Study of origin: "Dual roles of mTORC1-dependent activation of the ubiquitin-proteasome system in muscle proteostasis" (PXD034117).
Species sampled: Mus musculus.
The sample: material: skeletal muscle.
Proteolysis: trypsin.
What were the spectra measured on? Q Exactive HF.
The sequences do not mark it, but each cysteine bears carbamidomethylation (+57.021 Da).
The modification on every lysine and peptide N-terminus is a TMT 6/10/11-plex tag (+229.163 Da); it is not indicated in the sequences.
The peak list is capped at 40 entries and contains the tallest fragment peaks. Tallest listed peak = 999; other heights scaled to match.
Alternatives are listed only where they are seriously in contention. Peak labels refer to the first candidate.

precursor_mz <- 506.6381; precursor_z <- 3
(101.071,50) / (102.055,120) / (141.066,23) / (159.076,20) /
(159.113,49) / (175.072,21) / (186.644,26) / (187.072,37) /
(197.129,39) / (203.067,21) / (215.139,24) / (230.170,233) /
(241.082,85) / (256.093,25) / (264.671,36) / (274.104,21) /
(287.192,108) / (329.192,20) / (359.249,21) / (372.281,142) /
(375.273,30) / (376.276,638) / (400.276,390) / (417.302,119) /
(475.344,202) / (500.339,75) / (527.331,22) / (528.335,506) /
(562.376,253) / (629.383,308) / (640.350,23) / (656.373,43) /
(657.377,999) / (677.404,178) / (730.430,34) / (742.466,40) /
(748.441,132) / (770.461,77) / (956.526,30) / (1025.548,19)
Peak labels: b4 = 657.377; y1 = 376.276; b3 = 528.335; b2 = 400.276; a4 = 629.383; y3 = 562.376; cleaved tag = 230.170; y2 = 475.344; y4 = 677.404; a2 = 372.281; y5 = 748.441; imm. E = 102.055; b1 = 287.192; b5 = 770.461; a3 = 500.339; imm. Q = 101.071; a5 = 742.466; internal-AD = 187.072; y5-H2O = 730.430; b7 = 956.526; internal-ADS-H2O = 256.093; b4-NH3 = 640.350; internal-DS-CO = 175.072; y1-NH3 = 359.249; internal-ADS = 274.104; internal-DS = 203.067; internal-AD-CO = 159.076; b8-H2O = 1025.548
Top candidate: GIQEIADSVK
Confidence: 0.99
Molecular formula: C61[13C]8H118N14[15N]2O21; Calculated mass: 1516.8867 Da; Mass error: +3.8 ppm; Bond coverage: 9 of 9; Species: Mus musculus; Observed mass: 1516.892 Da; Order taken from the database: none